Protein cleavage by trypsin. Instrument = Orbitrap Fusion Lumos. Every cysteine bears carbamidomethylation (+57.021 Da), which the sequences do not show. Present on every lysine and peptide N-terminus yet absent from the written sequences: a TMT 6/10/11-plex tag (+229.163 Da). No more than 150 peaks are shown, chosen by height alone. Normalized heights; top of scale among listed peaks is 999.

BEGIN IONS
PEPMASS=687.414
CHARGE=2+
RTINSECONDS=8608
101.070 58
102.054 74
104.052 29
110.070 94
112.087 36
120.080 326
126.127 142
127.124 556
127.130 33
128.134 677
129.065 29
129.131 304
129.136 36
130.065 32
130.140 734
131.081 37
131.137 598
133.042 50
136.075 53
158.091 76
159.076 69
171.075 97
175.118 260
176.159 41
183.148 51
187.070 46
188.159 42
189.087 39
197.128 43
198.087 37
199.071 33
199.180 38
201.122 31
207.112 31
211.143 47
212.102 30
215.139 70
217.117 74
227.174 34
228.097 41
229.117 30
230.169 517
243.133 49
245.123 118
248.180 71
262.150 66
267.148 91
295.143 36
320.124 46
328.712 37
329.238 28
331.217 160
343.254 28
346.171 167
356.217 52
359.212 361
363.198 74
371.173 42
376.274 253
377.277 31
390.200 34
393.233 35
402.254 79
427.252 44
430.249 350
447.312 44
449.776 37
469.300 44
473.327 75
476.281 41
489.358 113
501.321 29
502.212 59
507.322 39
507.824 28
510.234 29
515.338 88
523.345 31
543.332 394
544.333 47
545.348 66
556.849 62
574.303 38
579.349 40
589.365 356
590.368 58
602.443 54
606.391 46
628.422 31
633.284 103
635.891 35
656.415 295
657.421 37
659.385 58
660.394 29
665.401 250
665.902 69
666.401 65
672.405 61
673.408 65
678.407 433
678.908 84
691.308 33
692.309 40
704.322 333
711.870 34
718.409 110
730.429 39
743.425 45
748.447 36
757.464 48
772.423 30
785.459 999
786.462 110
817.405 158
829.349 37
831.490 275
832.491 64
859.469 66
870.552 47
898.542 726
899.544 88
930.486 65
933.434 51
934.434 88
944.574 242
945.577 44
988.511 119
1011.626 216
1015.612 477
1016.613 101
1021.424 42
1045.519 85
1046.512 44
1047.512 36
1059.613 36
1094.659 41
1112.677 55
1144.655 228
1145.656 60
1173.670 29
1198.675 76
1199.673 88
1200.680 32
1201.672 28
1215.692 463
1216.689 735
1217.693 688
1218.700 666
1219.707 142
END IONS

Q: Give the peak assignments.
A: 785.46 [b5], 130.14 [reporter], 898.54 [b6], 128.13 [reporter], 131.14 [reporter], 127.12 [reporter], 230.17 [intact tag], 1015.61 [y9], 678.41 [precursor-H2O^2], 543.33 [b3], 359.21 [b1], 589.37 [y5], 430.25 [b2], 129.13 [reporter], 656.42 [b4], 831.49 [y7], 175.12 [y1], 944.57 [y8], 1011.63 [b7], 346.17 [y3-NH3], 331.22 [a1], 126.13 [reporter], 245.12 [y2-NH3], 786.46 [b5 iso1], 718.41 [y6], 1016.61 [y9 iso1], 171.08 [internal TS-H2O], 515.34 [a3], 899.54 [b6 iso1], 678.91 [precursor-H2O^2 iso1], 402.25 [a2], 158.09 [y1-NH3], 102.05 [imm E], 363.20 [y3], 215.14 [internal IT], 262.15 [y2], 832.49 [y7 iso1], 590.37 [y5 iso1], 1112.68 [b8], 356.22 [internal ILE], 243.13 [internal LE], 757.46 [a5], 870.55 [a6], 544.33 [b3 iso1], 469.30 [internal ILEL], 945.58 [y8 iso1], 427.25 [internal AILE], 197.13 [internal IT-H2O], 476.28 [y4], 1094.66 [b8-H2O], 189.09 [internal TS], 199.18 [internal IL-CO], 657.42 [b4 iso1], 112.09 [imm R-NH3], 129.14 [reporter], 227.17 [internal IL], 127.13 [reporter], 628.42 [a4]

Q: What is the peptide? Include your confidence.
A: EAILELITSR
Assignment confidence: high, 99%
Lower-ranked matches: none in contention

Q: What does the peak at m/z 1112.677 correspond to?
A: The identity of the m/z 1112.677 peak is b8: the first 8 residues (EAILELIT), charge 1+.

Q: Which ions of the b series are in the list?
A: b1, b2, b3, b4, b5, b6, b7 and b8.